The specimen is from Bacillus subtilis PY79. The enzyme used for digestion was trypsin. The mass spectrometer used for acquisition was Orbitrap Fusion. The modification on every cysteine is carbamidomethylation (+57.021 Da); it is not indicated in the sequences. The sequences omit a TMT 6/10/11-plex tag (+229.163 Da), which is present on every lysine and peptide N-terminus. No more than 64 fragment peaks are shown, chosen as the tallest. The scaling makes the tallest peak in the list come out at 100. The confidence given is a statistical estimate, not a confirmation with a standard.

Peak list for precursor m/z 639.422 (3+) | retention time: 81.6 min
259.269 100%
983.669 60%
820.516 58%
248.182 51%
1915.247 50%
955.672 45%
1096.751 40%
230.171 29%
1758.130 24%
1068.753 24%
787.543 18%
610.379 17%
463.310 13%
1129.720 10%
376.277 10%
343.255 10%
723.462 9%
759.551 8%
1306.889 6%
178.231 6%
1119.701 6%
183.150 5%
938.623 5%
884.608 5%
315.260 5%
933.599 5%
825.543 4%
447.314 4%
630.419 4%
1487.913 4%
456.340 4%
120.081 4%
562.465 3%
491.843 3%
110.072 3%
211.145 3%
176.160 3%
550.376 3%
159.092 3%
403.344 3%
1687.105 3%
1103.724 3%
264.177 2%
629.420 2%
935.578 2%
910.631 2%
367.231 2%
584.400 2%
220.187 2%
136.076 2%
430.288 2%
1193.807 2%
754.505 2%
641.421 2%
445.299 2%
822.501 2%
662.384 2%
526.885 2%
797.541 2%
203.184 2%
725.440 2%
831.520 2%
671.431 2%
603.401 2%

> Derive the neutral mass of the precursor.
From (m/z − 1.00728) × 3 we get 1915.244 Da.

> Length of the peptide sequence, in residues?
Its length is 11 residues.

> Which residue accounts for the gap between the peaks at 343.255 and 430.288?
gap=87.033; residue=serine (S); residue mass=87.032

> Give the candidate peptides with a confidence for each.
ISKPVIPLFSK
Posterior probability: 99%

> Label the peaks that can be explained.
- y_1 +K, 376.277
- y_2 +S, 463.310
- y_3 +F, 610.379
- y_4 +L, 723.462
- y_5 +P, 820.516
- y_6 +I, 933.599
- y_8 +PV, 1129.720
- b_1 +I, 343.255
- b_2 +S, 430.288
- b_3 +K, 787.543
- b_4 +P, 884.608
- b_5 +V, 983.669
- b_6 +I, 1096.751
- b_7 +P, 1193.807
- b_8 +L, 1306.889
- y_2-H2O, 445.299
- a_1, 315.260
- a_3, 759.551
- a_5, 955.672
- a_6, 1068.753
- internal SKPV, 641.421
- imm F, 120.081
- intact tag, 230.171

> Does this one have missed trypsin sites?
Count: 0.